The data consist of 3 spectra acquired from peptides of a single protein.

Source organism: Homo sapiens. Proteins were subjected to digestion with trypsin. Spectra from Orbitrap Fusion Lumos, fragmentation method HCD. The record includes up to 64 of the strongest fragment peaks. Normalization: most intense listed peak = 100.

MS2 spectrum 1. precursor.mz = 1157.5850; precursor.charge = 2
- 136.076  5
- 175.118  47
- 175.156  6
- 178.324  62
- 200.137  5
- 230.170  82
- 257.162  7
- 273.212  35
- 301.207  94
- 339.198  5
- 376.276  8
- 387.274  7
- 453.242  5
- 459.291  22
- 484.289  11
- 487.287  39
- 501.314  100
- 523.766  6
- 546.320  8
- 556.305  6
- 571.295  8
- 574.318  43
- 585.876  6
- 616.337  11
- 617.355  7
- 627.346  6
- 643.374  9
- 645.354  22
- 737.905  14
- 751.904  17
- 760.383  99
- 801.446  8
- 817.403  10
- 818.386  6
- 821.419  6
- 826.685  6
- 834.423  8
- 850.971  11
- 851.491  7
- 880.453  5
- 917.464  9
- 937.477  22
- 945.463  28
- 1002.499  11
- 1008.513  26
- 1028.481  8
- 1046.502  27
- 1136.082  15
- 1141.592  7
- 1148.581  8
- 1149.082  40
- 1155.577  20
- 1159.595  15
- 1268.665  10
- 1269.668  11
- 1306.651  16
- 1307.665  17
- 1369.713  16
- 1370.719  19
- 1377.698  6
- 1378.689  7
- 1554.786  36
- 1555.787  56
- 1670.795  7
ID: [+229.1629]-AWSADGQTLFAGYTDNLVR
Probability: 99%
Fragment assignments:
501.314	y4
760.383	b5
301.207	b1
230.170	tag ion
1555.787	y14 isotope
175.118	y1
574.318	b3
1149.082	p-NH3 2+
487.287	b2
1554.786	y14
273.212	a1
945.463	b7
1046.502	b8
1008.513	y9
937.477	y8
645.354	b4
459.291	a2
1155.577	y10
1370.719	y12 isotope
1307.665	b10 isotope
1306.651	b10
1369.713	y12
1159.595	b9
616.337	y5
1269.668	y11 isotope
484.289	y4-NH3
1268.665	y11
817.403	b6
917.464	a7
546.320	a3
1148.581	p-H2O 2+
1378.689	b11 isotope
257.162	y2-NH3
387.274	y3
1141.592	b9-H2O
1377.698	b11
556.305	b3-H2O
627.346	b4-H2O
136.076	imm(Y)
880.453	y7

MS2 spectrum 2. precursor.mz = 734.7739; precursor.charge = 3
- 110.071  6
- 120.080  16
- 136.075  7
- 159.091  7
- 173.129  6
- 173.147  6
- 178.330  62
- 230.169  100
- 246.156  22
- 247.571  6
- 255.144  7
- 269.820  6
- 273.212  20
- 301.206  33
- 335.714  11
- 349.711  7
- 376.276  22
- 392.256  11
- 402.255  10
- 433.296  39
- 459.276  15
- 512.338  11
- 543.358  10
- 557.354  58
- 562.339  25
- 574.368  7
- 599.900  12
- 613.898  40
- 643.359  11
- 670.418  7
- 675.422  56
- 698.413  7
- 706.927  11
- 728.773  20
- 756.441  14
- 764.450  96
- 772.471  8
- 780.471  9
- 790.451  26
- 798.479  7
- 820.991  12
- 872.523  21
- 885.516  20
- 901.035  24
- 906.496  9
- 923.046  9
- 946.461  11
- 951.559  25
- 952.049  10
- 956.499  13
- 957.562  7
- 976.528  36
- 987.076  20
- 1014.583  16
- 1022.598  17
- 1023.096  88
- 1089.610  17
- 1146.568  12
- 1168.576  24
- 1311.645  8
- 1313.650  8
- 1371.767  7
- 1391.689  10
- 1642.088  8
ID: [+229.1629]-ATGPSIK[+229.1629]IWDLEGK[+229.1629]
Probability: 99%
Fragment assignments:
230.169	tag ion
764.450	b10 2+
557.354	b7 2+
675.422	y4
613.898	b8 2+
433.296	y2
976.528	y6
301.206	b1
790.451	y5
562.339	y3
951.559	y13 2+
901.035	y12 2+
376.276	y1
872.523	y11 2+
885.516	b12 2+
273.212	a1
728.773	p-H2O 3+
1089.610	y7
459.276	b3
756.441	b6
820.991	b11 2+
643.359	b5
402.255	b2
159.091	imm(W)

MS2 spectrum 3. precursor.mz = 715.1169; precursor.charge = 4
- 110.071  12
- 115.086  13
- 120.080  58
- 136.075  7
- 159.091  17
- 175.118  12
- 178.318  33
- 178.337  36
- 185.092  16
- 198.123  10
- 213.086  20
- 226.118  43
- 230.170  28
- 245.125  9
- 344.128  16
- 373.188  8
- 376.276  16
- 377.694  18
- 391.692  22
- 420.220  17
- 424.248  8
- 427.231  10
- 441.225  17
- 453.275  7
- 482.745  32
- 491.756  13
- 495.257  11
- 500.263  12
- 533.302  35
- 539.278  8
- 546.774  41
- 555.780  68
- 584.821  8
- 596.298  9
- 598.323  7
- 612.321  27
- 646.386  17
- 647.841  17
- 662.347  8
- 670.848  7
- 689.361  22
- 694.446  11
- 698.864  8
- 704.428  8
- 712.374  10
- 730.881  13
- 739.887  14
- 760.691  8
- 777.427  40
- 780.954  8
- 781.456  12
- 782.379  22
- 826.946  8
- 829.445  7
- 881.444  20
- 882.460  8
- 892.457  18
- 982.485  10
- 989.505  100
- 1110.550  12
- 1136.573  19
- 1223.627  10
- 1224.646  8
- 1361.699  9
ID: [+229.1629]-GHN[+0.9840]GWVTQIATTPQFPDMILSASR
Probability: 99%
Fragment assignments:
989.505	y9
555.780	b8 2+
120.080	imm(F)
226.118	PQ internal
546.774	b8-H2O 2+
777.427	y7
533.302	y5
482.745	b7-H2O 2+
230.170	tag ion
612.321	b9 2+
689.361	b11-H2O 2+
391.692	b5 2+
782.379	b5
213.086	PD internal
881.444	b6
1136.573	y10
892.457	y8
647.841	b10 2+
441.225	b6 2+
159.091	imm(W)
420.220	y4
646.386	y6
344.128	PDM internal
185.092	PD-CO internal
739.887	b12-H2O 2+
491.756	b7 2+
175.118	y1
1110.550	b8
110.071	imm(H)
495.257	y9 2+
1223.627	b9
198.123	PQ-CO internal
982.485	b7
1361.699	y12
596.298	b4
245.125	y2-NH3
539.278	b3
373.188	PQF internal
424.248	b2

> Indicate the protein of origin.
Small ribosomal subunit protein RACK1 (RACK1, P63244).

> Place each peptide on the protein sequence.
GHNGWVTQIATTPQFPDMILSASR (13-36), ATGPSIKIWDLEGK (251-264), AWSADGQTLFAGYTDNLVR (290-308).

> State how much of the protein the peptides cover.
The peptides cover 57 of the 317 residues, i.e. 18%.